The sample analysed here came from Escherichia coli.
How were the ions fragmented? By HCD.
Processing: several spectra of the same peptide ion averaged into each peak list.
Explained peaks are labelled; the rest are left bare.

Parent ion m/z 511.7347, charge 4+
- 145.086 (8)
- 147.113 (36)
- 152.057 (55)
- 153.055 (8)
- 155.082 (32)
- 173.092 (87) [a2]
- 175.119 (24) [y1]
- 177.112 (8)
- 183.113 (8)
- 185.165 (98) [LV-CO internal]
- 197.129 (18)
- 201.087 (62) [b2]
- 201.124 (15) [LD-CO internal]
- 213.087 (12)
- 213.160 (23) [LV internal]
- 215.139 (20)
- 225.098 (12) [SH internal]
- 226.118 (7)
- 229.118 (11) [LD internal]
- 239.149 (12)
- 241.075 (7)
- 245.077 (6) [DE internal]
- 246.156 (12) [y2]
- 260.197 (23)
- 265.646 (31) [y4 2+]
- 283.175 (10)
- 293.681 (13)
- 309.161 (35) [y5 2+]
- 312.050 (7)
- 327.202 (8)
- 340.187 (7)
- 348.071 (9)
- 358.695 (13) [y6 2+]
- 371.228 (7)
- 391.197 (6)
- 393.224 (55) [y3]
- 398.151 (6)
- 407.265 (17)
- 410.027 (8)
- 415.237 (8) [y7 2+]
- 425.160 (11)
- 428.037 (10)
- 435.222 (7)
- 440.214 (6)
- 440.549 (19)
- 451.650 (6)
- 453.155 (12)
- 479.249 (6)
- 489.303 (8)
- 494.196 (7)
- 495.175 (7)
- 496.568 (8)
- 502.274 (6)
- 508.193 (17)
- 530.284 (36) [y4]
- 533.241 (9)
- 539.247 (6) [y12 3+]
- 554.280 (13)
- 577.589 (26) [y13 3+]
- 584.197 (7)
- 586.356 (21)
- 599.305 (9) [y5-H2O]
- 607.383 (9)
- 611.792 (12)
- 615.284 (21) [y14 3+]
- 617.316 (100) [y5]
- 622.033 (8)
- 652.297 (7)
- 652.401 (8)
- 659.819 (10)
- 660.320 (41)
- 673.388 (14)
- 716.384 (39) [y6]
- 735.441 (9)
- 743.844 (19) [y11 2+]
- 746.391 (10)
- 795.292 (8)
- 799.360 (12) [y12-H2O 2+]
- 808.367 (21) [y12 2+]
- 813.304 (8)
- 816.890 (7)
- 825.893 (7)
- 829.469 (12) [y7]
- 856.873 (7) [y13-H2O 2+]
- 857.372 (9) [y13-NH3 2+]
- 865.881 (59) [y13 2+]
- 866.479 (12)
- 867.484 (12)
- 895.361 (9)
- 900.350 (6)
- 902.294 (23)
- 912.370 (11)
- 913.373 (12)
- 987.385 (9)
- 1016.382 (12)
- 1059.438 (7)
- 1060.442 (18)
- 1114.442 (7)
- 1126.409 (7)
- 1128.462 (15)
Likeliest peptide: AELDEY(+79.97)REELVSHFAR [99%]
Formula: C86H131N24O32P; Theoretical neutral mass: 2042.9099 Da; Bond coverage: 11 of 15; Source protein: Z-ring associated protein G (zapG, P0ADW3); Protein positions: 43-58; Organism: Escherichia coli; Stretches of unproven order: A1-E2, Y6-E9